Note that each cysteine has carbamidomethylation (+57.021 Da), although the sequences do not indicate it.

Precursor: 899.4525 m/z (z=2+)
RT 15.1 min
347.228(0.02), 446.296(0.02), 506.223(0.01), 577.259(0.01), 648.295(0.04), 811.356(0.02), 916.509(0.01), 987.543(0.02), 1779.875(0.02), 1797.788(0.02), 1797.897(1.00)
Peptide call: DKFDAAYANNEIVISK
Chance of being right: 90%
Molecular formula: C80H124N20O27 | Explained intensity: 97% | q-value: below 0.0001 | Source protein: site-specific DNA-methyltransferase (adenine-specific) (Amuc_1521, B2ULF5) | Residues: 329-344 | Species: Akkermansia muciniphila | Order taken from the database: D1-D4, N9-I12, I14-K16
Peak labels:
y3: 347.228
y4: 446.296
b4: 506.223
b5: 577.259
b6: 648.295
b7: 811.356
y8: 916.509
y9: 987.543
prec: 1797.897

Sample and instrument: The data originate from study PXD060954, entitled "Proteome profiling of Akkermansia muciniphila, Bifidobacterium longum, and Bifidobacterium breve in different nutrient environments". organism=Akkermansia muciniphila ATCC BAA-835. Sample details: strain: ATCC BAA-835; treatment: monoculture; medium: BHI base medium; material: cell pellet; time: 24 h. enzyme=trypsin. Data were collected on timsTOF Pro.